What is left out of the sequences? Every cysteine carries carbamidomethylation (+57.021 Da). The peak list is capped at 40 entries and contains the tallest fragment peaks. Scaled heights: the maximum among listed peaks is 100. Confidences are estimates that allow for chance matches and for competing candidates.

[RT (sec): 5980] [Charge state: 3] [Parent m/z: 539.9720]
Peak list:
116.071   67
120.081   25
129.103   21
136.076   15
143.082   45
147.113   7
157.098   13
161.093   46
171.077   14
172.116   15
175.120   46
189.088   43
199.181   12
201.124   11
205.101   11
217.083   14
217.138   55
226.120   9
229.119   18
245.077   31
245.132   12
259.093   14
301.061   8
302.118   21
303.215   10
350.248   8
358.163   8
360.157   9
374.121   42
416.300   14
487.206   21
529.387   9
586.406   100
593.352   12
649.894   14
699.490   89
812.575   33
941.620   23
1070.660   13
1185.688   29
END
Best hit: STMLDEEILGLLKR
Confidence: high, 99%
Mods: none; Molecular formula: C70H124N18O23S; Calculated monoisotopic mass: 1616.8807 Da; Precursor mass error: +8.3 ppm; Explained intensity: 75%; Bond coverage: 12 of 13; Protein's organism: Kuenenia stuttgartiensis; Order taken from the database: S1-T2
Peaks accounted for: 161.093 a2 | 171.077 b2-H2O | 175.120 y1 | 189.088 b2 | 201.124 internal LD-CO | 217.083 internal DE-CO | 217.138 internal ML-CO | 229.119 internal LD | 245.077 internal DE | 245.132 internal ML | 259.093 internal EE | 302.118 b3-H2O | 303.215 y2 | 350.248 y6++ | 358.163 internal LDE | 374.121 internal DEE | 416.300 y3 | 487.206 internal LDEE | 529.387 y4 | 586.406 y5 | 593.352 y10++ | 649.894 y11++ | 699.490 y6 | 812.575 y7 | 941.620 y8 | 1070.660 y9 | 1185.688 y10

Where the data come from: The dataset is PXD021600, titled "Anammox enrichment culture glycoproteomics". Species in the dataset: Candidatus Kuenenia stuttgartensis and Candidatus Brocadia sapporoensis. Sample conditions: material: enrichment culture biomass. Digestion enzyme: trypsin. Instrument and fragmentation method: Q Exactive, HCD.